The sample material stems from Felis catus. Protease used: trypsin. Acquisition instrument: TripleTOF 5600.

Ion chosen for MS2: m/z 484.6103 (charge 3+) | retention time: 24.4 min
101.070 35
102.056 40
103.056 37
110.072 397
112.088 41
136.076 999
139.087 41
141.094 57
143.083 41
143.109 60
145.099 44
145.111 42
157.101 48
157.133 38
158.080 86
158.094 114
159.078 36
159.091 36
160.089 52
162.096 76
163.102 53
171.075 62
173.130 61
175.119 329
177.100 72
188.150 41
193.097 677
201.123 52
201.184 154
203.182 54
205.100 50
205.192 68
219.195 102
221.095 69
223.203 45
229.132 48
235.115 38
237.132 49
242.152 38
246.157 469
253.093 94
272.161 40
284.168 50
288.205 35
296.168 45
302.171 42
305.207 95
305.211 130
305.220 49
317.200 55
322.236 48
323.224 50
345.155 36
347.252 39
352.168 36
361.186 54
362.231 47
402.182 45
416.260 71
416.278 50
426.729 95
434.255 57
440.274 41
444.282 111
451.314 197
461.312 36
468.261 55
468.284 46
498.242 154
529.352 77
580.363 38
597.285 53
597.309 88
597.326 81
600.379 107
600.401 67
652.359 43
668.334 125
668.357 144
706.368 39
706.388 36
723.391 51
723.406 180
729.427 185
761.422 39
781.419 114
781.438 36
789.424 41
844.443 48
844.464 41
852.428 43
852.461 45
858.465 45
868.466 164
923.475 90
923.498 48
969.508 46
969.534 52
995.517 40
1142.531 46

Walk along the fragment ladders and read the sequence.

The precursor has m/z 484.6103 and charge 3+, which gives a neutral mass of 1450.809 Da.

y series, read from the C-terminus, starting from water plus a proton (19.018):
y1 175.119: +156.101 = R
y2 288.205: +113.086 = L/I
y3 416.260: +128.055 = Q
y4 529.352: +113.092 = L/I
y5 600.379: +71.027 = A
y6 729.427: +129.048 = E
y7 844.443: +115.016 = D
Subtracting the last y ion from MH+: 607.37 = perhaps F + R, after taking off the terminal +304.21 (order unknown)

b series (read from the N-terminus; start 1.007, a proton):
b1 461.312: +460.305 = R with the terminal +304.21
b3 723.406: +262.094 = perhaps D + F, or M + M (order unknown)
b4 852.461: +129.055 = E
b5 923.498: +71.037 = A

Across the two ladders, b 461.312 to the complement of y 844.443: 147.07 = F

Peptide match [iTRAQ8plex]-RFDEAIQLR; calc. mass 1450.820 Da. Note that the steps do not separate L from I.

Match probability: 99%
Annotated peaks: 101.070 -> Imm-Q | 102.056 -> Imm-E | 112.088 -> Imm-R-NH3 | 158.094 -> y1-NH3 | 175.119 -> y1 | 288.205 -> y2 | 305.211 -> tag ion | 416.260 -> y3 | 426.729 -> b4(2+) | 461.312 -> b1 | 529.352 -> y4 | 600.379 -> y5 | 706.388 -> b3-NH3 | 723.406 -> b3 | 729.427 -> y6 | 844.443 -> y7 | 852.461 -> b4 | 923.498 -> b5